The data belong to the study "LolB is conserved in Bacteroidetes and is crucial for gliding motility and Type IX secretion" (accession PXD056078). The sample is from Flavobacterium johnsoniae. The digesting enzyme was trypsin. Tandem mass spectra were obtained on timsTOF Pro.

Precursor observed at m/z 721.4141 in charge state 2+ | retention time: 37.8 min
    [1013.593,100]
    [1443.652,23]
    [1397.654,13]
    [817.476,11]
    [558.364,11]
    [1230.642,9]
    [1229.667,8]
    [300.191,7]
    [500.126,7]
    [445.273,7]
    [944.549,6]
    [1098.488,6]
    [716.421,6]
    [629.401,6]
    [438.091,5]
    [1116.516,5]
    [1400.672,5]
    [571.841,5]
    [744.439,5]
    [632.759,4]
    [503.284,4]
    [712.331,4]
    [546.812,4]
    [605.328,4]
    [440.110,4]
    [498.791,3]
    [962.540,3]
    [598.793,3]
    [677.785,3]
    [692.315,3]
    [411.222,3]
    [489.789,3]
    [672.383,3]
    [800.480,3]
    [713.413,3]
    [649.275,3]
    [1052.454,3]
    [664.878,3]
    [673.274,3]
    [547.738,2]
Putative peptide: LVSEPVTSAIGQLK
Probability: 0.99
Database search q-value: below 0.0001; Protein: homoserine dehydrogenase (SAMN05444388_101448, A0A1M5GK08); Location: 296-309; Taxon: Flavobacterium johnsoniae; Precursor neutral mass: 1440.814 Da; Residues whose order the peaks leave open: P5-V6, G11-K14
Fragment assignments:
    [1013.593,100] (y10)
    [1443.652,23] (none)
    [1397.654,13] (none)
    [817.476,11] (y8)
    [558.364,11] (y5)
    [1230.642,9] (none)
    [1229.667,8] (y12)
    [300.191,7] (b3)
    [500.126,7] (none)
    [445.273,7] (y4)
    [944.549,6] (none)
    [1098.488,6] (none)
    [716.421,6] (y7)
    [629.401,6] (y6)
    [438.091,5] (none)
    [1116.516,5] (none)
    [1400.672,5] (none)
    [571.841,5] (none)
    [744.439,5] (none)
    [632.759,4] (none)
    [503.284,4] (none)
    [712.331,4] (none)
    [546.812,4] (none)
    [605.328,4] (none)
    [440.110,4] (none)
    [498.791,3] (y10-NH3++)
    [962.540,3] (none)
    [598.793,3] (none)
    [677.785,3] (none)
    [692.315,3] (none)
    [411.222,3] (b4-H2O)
    [489.789,3] (none)
    [672.383,3] (none)
    [800.480,3] (none)
    [713.413,3] (none)
    [649.275,3] (none)
    [1052.454,3] (none)
    [664.878,3] (y13++)
    [673.274,3] (none)
    [547.738,2] (none)